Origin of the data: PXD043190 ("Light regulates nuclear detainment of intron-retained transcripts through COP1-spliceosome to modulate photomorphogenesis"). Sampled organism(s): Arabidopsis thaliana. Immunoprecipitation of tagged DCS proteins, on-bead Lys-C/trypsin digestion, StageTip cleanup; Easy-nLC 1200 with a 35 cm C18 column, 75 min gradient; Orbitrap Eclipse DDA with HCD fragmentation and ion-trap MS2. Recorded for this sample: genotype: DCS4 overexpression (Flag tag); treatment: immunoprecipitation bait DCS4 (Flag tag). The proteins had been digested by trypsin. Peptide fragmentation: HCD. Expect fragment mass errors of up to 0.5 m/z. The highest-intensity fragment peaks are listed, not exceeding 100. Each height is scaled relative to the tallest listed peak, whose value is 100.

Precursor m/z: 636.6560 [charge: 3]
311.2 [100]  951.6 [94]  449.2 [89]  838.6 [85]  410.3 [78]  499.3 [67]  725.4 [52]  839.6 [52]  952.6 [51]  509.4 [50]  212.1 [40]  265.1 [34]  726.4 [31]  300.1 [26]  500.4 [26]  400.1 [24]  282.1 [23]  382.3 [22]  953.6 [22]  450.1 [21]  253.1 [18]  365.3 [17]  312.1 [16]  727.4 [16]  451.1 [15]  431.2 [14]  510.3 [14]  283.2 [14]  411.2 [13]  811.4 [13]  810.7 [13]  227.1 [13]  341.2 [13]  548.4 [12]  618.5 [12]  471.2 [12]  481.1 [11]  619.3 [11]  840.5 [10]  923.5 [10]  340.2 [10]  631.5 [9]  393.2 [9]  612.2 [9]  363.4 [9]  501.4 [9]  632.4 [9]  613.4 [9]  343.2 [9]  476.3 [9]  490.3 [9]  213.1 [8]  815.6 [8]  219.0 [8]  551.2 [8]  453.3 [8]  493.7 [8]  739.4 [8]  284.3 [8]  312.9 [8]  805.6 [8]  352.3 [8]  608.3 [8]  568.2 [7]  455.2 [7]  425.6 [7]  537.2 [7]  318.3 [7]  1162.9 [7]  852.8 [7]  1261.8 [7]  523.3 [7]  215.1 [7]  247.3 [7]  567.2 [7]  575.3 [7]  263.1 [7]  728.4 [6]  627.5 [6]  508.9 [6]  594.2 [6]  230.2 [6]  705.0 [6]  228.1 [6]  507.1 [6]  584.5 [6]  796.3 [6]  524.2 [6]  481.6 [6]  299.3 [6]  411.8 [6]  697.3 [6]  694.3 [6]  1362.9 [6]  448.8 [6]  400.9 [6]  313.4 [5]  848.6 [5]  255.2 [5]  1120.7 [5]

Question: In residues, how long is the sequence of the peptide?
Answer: The peptide is 17 residues long.

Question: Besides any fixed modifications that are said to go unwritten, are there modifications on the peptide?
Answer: None to report.

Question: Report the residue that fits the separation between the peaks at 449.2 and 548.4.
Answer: The peaks are 99.2 apart, matching valine (V) with residue mass 99.1.

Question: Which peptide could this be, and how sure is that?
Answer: HDFVPELIPNVVVPSDM
Match probability: 99%

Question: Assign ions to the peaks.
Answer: 265.1 y2 +DM | 352.3 y3 +S | 449.2 y4 +P | 548.4 y5 +V | 253.1 b2 +HD | 400.1 b3 +F | 499.3 b4 +V | 725.4 b6 +PE | 363.4 b6^2+ | 838.6 b7 +L | 951.6 b8 +I | 476.3 b8^2+ | 1261.8 b11 +PNV | 631.5 b11^2+ | 431.2 y4-H2O | 382.3 b3-H2O | 450.1 y4 13C | 500.4 b4 13C | 726.4 b6 13C | 839.6 b7 13C | 952.6 b8 13C

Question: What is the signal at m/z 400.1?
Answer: The annotation at m/z 400.1 is b3, which stands for the first 3 residues (HDF), charge 1+.